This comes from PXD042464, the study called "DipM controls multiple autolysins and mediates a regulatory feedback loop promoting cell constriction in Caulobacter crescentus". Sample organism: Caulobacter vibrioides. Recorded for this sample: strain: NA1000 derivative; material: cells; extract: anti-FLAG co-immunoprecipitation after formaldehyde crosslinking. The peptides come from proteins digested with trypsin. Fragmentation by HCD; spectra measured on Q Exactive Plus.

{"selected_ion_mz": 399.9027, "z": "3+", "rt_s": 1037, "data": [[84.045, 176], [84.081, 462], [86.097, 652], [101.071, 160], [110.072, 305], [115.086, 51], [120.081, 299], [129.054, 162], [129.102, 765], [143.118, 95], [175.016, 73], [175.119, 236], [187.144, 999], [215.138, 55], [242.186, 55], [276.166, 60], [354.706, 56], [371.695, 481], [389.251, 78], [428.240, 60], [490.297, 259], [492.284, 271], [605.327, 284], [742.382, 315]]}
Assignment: TLKIHDTLTR - 0.99
Chemical formula: C52H92N16O16
Monoisotopic mass: 1196.6877 Da
Precursor error: -1.2 ppm
Matched intensity: 72%
Backbone bonds with an ion: 8 of 9
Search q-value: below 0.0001
Source protein: Cysteine--tRNA ligase (cysS, B8GZS3)
Location: 2-11
Protein's organism: Caulobacter vibrioides
Neutral mass: 1196.686 Da
Stretches of unproven order: T1-L2
Peak annotations: y1 +R = 175.119 | y2 +T = 276.166 | y3 +L = 389.251 | y4 +T = 490.297 | y5 +D = 605.327 | y6 +H = 742.382 | y6++ = 371.695 | y7++ +I = 428.240 | y8++ +K = 492.284 | b2 +TL = 215.138 | b6++ = 354.706 | a2 = 187.144 | internal-LK = 242.186 | immonium K-NH3 = 84.081 | immonium L/I = 86.097 | immonium H = 110.072